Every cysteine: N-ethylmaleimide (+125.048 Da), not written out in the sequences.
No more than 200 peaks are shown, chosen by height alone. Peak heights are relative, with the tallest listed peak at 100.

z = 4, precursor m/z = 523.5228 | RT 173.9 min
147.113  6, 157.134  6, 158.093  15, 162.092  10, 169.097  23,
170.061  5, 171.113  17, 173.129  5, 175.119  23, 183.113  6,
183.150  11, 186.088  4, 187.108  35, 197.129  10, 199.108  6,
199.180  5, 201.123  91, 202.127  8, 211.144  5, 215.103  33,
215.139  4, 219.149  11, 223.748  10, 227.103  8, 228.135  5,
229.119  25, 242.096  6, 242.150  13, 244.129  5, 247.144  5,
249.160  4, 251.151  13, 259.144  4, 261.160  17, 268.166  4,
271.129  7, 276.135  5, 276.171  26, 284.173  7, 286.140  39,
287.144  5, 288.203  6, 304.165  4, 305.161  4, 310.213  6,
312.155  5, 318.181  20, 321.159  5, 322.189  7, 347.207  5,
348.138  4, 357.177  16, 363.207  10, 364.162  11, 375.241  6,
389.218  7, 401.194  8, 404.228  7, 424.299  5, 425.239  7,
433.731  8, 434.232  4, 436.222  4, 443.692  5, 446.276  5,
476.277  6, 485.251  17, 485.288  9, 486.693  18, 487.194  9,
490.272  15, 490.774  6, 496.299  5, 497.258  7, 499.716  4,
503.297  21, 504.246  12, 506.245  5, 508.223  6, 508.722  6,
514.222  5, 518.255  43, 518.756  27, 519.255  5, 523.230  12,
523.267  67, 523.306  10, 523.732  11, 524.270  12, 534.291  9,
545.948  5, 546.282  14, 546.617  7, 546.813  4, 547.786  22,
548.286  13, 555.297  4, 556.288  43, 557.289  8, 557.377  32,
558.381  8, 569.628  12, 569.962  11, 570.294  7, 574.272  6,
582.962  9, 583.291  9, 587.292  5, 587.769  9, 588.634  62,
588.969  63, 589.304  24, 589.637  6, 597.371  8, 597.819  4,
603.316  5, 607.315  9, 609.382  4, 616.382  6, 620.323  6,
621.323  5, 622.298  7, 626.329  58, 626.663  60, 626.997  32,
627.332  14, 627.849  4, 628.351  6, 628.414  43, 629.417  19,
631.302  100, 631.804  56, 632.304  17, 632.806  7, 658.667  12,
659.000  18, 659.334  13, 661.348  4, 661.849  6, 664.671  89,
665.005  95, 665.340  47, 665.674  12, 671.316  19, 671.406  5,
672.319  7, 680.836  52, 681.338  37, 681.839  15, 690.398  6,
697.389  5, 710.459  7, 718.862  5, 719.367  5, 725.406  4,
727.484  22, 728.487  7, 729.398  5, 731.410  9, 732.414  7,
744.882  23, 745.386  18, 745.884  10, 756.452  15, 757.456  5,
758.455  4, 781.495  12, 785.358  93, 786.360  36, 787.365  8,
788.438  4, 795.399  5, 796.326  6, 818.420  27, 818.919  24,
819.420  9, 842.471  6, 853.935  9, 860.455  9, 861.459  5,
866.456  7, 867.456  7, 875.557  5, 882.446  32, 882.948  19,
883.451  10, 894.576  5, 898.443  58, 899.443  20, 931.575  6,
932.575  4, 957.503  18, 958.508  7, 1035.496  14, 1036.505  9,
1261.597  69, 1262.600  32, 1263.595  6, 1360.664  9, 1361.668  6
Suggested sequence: VDLGAFKVPEHLNDAYFR (confidence 99%)
Modified residues: none; Formula: C97H143N25O27; Calculated monoisotopic mass: 2090.0585 Da; Bonds covered: 16 of 17; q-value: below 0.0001; Source protein: Large ribosomal subunit protein eL6 (RpL6, Q9V9W3); Residues: 171-188; Measured neutral mass: 2090.062 Da
Peak assignments: y1-NH3 at 158.093; internal-LG at 171.113; y1 at 175.119; a2 at 187.108; internal-VP at 197.129; internal-PE-CO at 199.108; internal-DL-CO at 201.123; internal-DL-CO iso1 at 202.127; b2 at 215.103; internal-PE at 227.103; internal-LN at 228.135; internal-DL at 229.119; internal-LGA at 242.150; internal-HL at 251.151; internal-GAF at 276.135; internal-FK at 276.171; internal-DLG at 286.140; internal-DLG iso1 at 287.144; y2-NH3 at 305.161; y2 at 322.189; internal-AFK at 347.207; internal-DLGA at 357.177; internal-PEH at 364.162; internal-FKV at 375.241; internal-LGAF at 389.218; internal-GAFK at 404.228; internal-AFKV at 446.276; y3 at 485.251; y8^2 at 518.255; y8^2 iso1 at 518.756; y8^2 iso2 at 519.255; y13^3 at 545.948; y4 at 556.288; y4 iso1 at 557.289; y14^3 at 569.628; y14^3 iso1 at 569.962; y14^3 iso2 at 570.294; y15^3 at 588.634; y15^3 iso1 at 588.969; y15^3 iso2 at 589.304; y15^3 iso3 at 589.637; b6 at 603.316; y10-H2O^2 at 622.298; y16^3 at 626.329; y16^3 iso1 at 626.663; y16^3 iso2 at 626.997; y16^3 iso3 at 627.332; y10^2 at 631.302; y10^2 iso1 at 631.804; y10^2 iso2 at 632.304; y10^2 iso3 at 632.806; y17^3 at 664.671; y17^3 iso1 at 665.005; y17^3 iso2 at 665.340; y17^3 iso3 at 665.674; y5 at 671.316; y5 iso1 at 672.319; y11^2 at 680.836; y11^2 iso1 at 681.338; y11^2 iso2 at 681.839; b7 at 731.410; b7 iso1 at 732.414; y12^2 at 744.882; y12^2 iso1 at 745.386; y12^2 iso2 at 745.884; y6 at 785.358; y6 iso1 at 786.360; y6 iso2 at 787.365; b15-NH3^2 at 795.399; y13^2 at 818.420; y13^2 iso1 at 818.919; y13^2 iso2 at 819.420; y14^2 at 853.935; y15^2 at 882.446; y15^2 iso1 at 882.948; y15^2 iso2 at 883.451; y7 at 898.443; y7 iso1 at 899.443; y8 at 1035.496; y8 iso1 at 1036.505; y10 at 1261.597; y10 iso1 at 1262.600; y10 iso2 at 1263.595; y11 at 1360.664; y11 iso1 at 1361.668

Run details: The sample analysed here came from Drosophila melanogaster. Enzyme used for proteolysis: trypsin. Instrument: Q Exactive Plus; fragmentation: HCD.